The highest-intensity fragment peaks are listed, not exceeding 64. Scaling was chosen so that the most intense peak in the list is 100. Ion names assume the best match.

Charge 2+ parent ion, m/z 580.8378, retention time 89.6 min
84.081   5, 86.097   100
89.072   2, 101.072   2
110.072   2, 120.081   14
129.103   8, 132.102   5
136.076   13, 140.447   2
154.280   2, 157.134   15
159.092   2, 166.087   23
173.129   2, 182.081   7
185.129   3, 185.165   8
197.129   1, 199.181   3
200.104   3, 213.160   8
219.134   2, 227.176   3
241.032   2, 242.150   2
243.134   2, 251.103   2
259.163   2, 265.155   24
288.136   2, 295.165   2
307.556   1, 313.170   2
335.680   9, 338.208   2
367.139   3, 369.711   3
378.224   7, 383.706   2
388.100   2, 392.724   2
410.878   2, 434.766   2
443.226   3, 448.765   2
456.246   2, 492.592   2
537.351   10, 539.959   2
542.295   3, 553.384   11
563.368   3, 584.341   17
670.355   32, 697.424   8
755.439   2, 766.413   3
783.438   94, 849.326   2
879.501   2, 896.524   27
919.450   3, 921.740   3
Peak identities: 84.081 imm(K-NH3); 86.097 imm(L/I); 101.072 imm(Q); 120.081 imm(F); 166.087 y(1); 185.165 int. IV-CO; 199.181 int. II-CO; 200.104 b(2); 213.160 int. IV; 227.176 int. II; 242.150 int. QI; 265.155 y(2); 335.680 b(6) 2+; 383.706 b(7)-NH3 2+; 443.226 b(4); 448.765 b(8) 2+; 456.246 int. DVQI; 542.295 b(5); 670.355 b(6); 755.439 a(7); 766.413 b(7)-NH3; 783.438 b(7); 879.501 b(8)-NH3; 896.524 b(8)
Proposed sequence: AQKDVQIIVF, 99%
Elemental formula: C54H89N13O15 | Backbone bonds with an ion: 7 of 9 | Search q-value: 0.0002 | From protein: Biotinidase (BTD, P43251) | Protein's organism: Homo sapiens | Neutral mass: 1159.661 Da | Order not fixed by the main ion series: A1-Q2, K3-D4

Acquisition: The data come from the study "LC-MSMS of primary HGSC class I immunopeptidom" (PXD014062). The sample is from Homo sapiens. The sample: material: ovarian tumor tissue; clinical group: high-grade serous ovarian carcinoma; extract: MHC class I immunoprecipitated peptides (W6/32). Peptides analyzed as is, no protease digest. Spectrometer: Q Exactive HF.